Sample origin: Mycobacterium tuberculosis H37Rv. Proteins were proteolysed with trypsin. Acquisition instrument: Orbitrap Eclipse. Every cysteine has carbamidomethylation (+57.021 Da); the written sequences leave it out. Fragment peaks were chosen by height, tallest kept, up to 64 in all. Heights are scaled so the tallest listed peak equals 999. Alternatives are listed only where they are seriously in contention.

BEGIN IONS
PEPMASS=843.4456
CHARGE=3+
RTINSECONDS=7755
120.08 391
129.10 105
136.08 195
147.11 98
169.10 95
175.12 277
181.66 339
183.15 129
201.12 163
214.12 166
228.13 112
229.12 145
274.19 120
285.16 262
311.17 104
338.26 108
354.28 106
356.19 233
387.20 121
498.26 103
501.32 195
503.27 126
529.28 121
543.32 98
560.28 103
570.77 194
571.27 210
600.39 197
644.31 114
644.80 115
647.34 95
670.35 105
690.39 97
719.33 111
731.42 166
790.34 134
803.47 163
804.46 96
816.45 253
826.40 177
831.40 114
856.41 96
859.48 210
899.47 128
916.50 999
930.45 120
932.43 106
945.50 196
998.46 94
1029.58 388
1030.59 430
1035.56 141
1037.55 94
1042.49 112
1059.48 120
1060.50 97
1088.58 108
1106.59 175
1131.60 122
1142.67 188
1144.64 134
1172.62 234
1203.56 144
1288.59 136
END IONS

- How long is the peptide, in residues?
  The peptide has 25 residues.

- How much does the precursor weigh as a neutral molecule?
  2527.315 Da, the result of (m/z minus 1.00728) times 3.

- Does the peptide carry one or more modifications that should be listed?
  No modification to report.

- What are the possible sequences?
  AAAAAFGDDPATVEVLIGQMVNLVR
Assignment confidence: 0.99

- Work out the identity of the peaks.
  916.50 [y8], 1030.59 [y9 isotope], 120.08 [imm. F], 1029.58 [y9], 175.12 [y1], 285.16 [b4], 356.19 [b5], 859.48 [y7], 600.39 [y5], 501.32 [y4], 1142.67 [y10], 731.42 [y6], 214.12 [b3], 201.12 [internal TV], 229.12 [internal VE], 790.34 [b9], 899.47 [y8-NH3], 503.27 [b6], 1059.48 [b12], 274.19 [y2], 228.13 [internal NL], 560.28 [b7], 498.26 [internal PATVE], 169.10 [internal PA]

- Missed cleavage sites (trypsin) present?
  No missed sites.

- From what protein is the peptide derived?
  Arginine--tRNA ligase (argS, P9WFW5), residues 344 to 368.